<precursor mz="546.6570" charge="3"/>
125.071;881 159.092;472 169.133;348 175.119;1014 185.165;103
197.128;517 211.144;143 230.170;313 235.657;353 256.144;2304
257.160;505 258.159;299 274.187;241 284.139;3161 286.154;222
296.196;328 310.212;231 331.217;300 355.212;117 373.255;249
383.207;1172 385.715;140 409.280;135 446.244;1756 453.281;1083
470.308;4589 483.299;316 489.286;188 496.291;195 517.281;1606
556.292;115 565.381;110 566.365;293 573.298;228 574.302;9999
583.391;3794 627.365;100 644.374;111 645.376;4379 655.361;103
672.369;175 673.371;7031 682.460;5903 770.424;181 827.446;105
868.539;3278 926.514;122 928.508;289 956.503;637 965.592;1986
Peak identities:
  175.119 y1 +R
  274.187 y2 +V
  373.255 y3 +V
  470.308 y4 +P
  235.657 y4++
  583.391 y5 +L
  682.460 y6 +V
  868.539 y7 +W
  965.592 y8 +P
  483.299 y8++
  331.217 b1 +[+229.1629]-T
  446.244 b2 +D
  517.281 b3 +A
  574.302 b4 +G
  673.371 b5 +V
  770.424 b6 +P
  956.503 b7 +W
  257.160 y2-NH3
  453.281 y4-NH3
  566.365 y5-NH3
  645.376 y12-H2O++
  556.292 b4-H2O
  655.361 b5-H2O
  489.286 a3
  928.508 a7
  169.133 int(VP-CO)
  197.128 int(VP)
  211.144 int(LP)
  256.144 int(PW-CO)
  258.159 int(WV-CO)
  284.139 int(PW)
  286.154 int(WV)
  296.196 int(PVV)
  310.212 int(VLP)
  383.207 int(VPW)
  409.280 int(VLPV)
  496.291 int(PWVL)
  159.092 immonium W
  230.170 tag ion
Assignment: [+229.1629]-TDAGVPWVLPVVR
Chance of being right: 99%
Molecular formula: C74[13C]4H125N18[15N]O19
Calculated mass: 1636.9504 Da
Precursor error: -0.7 ppm
Bonds covered: 12 of 12
Stretches of unproven order: none

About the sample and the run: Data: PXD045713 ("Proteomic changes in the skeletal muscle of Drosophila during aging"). The biological source of the sample is Drosophila melanogaster. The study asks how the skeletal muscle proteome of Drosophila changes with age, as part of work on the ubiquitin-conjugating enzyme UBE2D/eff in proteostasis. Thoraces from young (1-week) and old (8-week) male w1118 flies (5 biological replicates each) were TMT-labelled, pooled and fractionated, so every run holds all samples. Sample conditions: run type: fraction series; strain: w1118; material: thorax (skeletal muscle), male; mixed conditions: age 1 week and 8 weeks; fraction: 3. Protein digestion was performed with trypsin. For these measurements the instrument was Orbitrap Fusion and fragmentation was done by HCD.